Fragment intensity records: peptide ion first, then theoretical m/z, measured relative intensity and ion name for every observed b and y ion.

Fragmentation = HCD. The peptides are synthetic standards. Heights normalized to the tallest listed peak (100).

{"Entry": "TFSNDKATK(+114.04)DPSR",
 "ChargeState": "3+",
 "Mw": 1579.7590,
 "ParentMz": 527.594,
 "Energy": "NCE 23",
 "mz_array": [249.12,359.20,474.23,508.78,554.28,566.29,611.79,623.31,666.83,740.36],
 "intensity_array": [15,6,3,2,2,2,3,6,100,5],
 "ann": ["b_2+","y_3+","y_4+","y_8++","b_9++","y_9++","b_10++","y_10++","y_11++","y_12++"]}

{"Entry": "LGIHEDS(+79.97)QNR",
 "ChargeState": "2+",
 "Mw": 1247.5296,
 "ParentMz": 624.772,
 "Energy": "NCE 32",
 "mz_array": [171.11,175.12,284.20,289.16,417.22,421.26,483.18,539.72,550.30,568.23,584.22,665.33,699.25,828.29,965.35],
 "intensity_array": [6,17,4,7,16,33,100,18,20,26,11,12,12,17,18],
 "ann": ["b_2+","y_1+","b_3+","y_2+","y_3+","b_4+","y_7++","y_8++","b_5+","y_9++","y_4+","b_6+","y_5+","y_6+","y_7+"]}

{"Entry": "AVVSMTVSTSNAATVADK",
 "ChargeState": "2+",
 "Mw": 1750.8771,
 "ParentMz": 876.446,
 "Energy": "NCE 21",
 "mz_array": [147.11,171.11,262.14,270.18,333.18,357.21,432.25,488.25,533.29,589.30,604.33,632.82,675.37,688.37,698.34,741.86,775.40,789.41,791.39,876.44,977.49,1064.52,1148.56,1163.59,1219.60,1264.64,1320.65,1395.68,1419.71,1482.71,1490.75],
 "intensity_array": [2,4,5,5,16,5,5,4,7,10,3,1,2,7,1,2,4,7,6,100,14,55,2,16,2,22,1,6,1,7,1],
 "ann": ["y_1+","b_2+","y_2+","b_3+","y_3+","b_4+","y_4+","b_5+","y_5+","b_6+","y_6+","y_13++","y_7+","b_7+","y_14++","y_15++","b_8+","y_8+","y_16++","y_9+","y_10+","y_11+","b_12+","y_12+","b_13+","y_13+","b_14+","y_14+","b_15+","y_15+","b_16+"]}

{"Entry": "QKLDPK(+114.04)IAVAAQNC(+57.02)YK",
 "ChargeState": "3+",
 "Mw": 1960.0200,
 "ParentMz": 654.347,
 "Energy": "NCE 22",
 "mz_array": [147.11,310.18,392.18,427.69,469.28,470.21,477.23,485.27,504.80,512.75,554.33,569.29,584.25,589.85,625.37,689.40,712.31,738.89,783.35,796.40,852.94,854.38,907.96,937.55,953.45,1024.49,1137.57],
 "intensity_array": [8,6,5,9,21,4,8,24,22,5,34,11,17,25,17,9,32,41,73,7,17,100,9,5,57,38,10],
 "ann": ["y_1+","y_2+","y_6++","y_7++","b_7++","y_3+","y_8++","b_4+","b_8++","y_9++","b_9++","y_10++","y_4+","b_10++","b_11++","b_12++","y_5+","y_12++","y_6+","y_13++","y_14++","y_7+","b_15++","b_7+","y_8+","y_9+","y_10+"]}

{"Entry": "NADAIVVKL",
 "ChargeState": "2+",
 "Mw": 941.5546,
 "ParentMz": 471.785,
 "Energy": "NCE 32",
 "mz_array": [132.10,186.09,260.20,286.21,301.11,359.27,372.15,458.33,485.24,571.42,584.30,642.45,757.48,811.47,828.52],
 "intensity_array": [12,62,100,1,21,48,26,47,9,19,4,17,34,3,10],
 "ann": ["y_1+","b_2+","y_2+","y_5++","b_3+","y_3+","b_4+","y_4+","b_5+","y_5+","b_6+","y_6+","y_7+","b_8+","y_8+"]}

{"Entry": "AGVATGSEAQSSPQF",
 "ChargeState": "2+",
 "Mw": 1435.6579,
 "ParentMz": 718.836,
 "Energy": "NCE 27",
 "mz_array": [166.09,228.13,294.14,299.17,391.20,457.24,478.23,544.27,565.26,673.32,693.32,744.35,764.36,872.41,959.44,1037.45,1046.47,1138.50,1271.59],
 "intensity_array": [8,12,8,8,100,2,10,3,3,5,4,7,3,10,6,1,14,4,2],
 "ann": ["y_1+","b_3+","y_2+","b_4+","y_3+","b_6+","y_4+","b_7+","y_5+","b_8+","y_6+","b_9+","y_7+","b_10+","b_11+","y_10+","b_12+","y_11+","b_14+"]}

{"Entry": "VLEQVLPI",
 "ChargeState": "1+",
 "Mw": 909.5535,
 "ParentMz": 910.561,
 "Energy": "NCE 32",
 "mz_array": [213.16,229.15,342.20,342.24,470.26,569.33,682.41],
 "intensity_array": [32,33,17,11,100,74,13],
 "ann": ["b_2+","y_2+","b_3+","y_3+","b_4+","b_5+","b_6+"]}

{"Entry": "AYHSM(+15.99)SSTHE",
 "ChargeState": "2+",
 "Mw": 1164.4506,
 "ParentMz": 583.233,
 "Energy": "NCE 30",
 "mz_array": [235.11,285.12,372.17,459.20,466.18,509.71,547.71,560.23,707.27,794.30,931.36],
 "intensity_array": [8,29,47,12,100,35,22,12,10,43,16],
 "ann": ["b_2+","y_2+","b_3+","b_4+","y_8++","b_9++","y_9++","y_5+","y_6+","y_7+","y_8+"]}

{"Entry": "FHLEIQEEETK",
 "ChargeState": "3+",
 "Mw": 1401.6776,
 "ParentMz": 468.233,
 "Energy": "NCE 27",
 "mz_array": [147.11,248.16,264.13,285.13,320.68,377.20,382.18,384.71,398.22,438.72,449.23,506.25,527.26,635.29,640.35,763.35,768.40,897.45],
 "intensity_array": [8,28,4,28,3,9,3,3,22,1,1,26,100,73,45,13,7,1],
 "ann": ["y_1+","y_2+","b_4++","b_2+","b_5++","y_3+","y_6++","b_6++","b_3+","y_7++","b_7++","y_4+","b_4+","y_5+","b_5+","y_6+","b_6+","b_7+"]}

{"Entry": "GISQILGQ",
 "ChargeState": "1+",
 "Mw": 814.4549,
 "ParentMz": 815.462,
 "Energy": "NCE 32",
 "mz_array": [147.08,171.11,204.10,258.14,317.18,386.20,430.27,499.29,612.37],
 "intensity_array": [19,48,39,21,16,100,18,73,19],
 "ann": ["y_1+","b_2+","y_2+","b_3+","y_3+","b_4+","y_4+","b_5+","b_6+"]}

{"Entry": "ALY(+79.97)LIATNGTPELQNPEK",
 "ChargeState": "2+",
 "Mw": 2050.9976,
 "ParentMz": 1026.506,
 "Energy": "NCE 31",
 "mz_array": [147.11,185.13,373.21,428.16,487.25,541.24,615.31,654.33,725.36,728.39,954.49,1055.54,1112.56,1226.60,1327.65,1398.69,1511.77],
 "intensity_array": [3,11,19,100,19,93,10,24,9,10,62,9,28,23,35,48,14],
 "ann": ["y_1+","b_2+","y_3+","b_3+","y_4+","b_4+","y_5+","b_5+","b_6+","y_6+","y_8+","y_9+","y_10+","y_11+","y_12+","y_13+","y_14+"]}

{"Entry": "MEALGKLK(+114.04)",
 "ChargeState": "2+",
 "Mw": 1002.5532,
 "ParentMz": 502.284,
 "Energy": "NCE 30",
 "mz_array": [261.09,261.16,332.13,336.72,374.24,436.76,445.21,502.33,559.36,672.44,743.48,872.52],
 "intensity_array": [82,15,53,3,21,1,2,28,75,40,100,23],
 "ann": ["b_2+","y_1+","b_3+","y_5++","y_2+","y_7++","b_4+","y_3+","y_4+","y_5+","y_6+","y_7+"]}